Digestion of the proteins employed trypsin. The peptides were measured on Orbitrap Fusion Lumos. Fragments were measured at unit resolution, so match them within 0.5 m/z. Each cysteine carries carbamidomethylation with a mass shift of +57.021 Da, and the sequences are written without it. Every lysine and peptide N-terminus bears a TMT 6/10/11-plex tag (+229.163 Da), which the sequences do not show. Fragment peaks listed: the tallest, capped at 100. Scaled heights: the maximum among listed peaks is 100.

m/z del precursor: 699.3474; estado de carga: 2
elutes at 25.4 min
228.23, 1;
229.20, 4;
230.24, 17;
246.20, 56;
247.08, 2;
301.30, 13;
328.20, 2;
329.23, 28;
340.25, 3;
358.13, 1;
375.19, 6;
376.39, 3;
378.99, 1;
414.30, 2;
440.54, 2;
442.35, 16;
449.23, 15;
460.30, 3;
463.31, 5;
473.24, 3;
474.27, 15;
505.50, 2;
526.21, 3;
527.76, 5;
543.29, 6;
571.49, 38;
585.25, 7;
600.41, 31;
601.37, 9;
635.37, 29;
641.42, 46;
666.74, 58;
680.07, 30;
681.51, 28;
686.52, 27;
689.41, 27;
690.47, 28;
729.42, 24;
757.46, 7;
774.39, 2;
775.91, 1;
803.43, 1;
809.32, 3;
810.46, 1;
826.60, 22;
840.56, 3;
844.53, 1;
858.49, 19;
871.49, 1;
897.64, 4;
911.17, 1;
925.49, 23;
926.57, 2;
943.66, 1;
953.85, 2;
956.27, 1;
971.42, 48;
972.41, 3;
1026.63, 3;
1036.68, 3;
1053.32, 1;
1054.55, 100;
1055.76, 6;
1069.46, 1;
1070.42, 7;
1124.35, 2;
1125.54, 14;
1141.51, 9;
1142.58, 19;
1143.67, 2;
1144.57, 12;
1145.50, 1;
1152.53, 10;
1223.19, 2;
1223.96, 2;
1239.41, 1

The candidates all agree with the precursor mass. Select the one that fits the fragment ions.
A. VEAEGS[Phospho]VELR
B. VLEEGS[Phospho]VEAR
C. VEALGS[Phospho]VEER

Answer: B, VLEEGS[Phospho]VEAR. Matched ions (b and y): 3 for A, 13 for B and 4 for C.

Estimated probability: 0.99
Labelled peaks:
- y2-17, 229.20
- y2, 246.20
- a1, 301.30
- b1, 329.23
- y3, 375.19
- b2, 442.35
- y4, 474.27
- y9-18^2, 526.21
- y5-98, 543.29
- b3, 571.49
- y6-98, 600.41
- y6-98+i, 601.37
- y5, 641.42
- parent-18^2, 690.47
- y7-98, 729.42
- b5, 757.46
- y7-18, 809.32
- y7-18+i, 810.46
- b6-98, 826.60
- y8-98, 858.49
- b7-98, 925.49
- b7-98+i, 926.57
- y9-98, 971.42
- y9-98+i, 972.41
- b8-98, 1054.55
- b9-98, 1125.54
- b8, 1152.53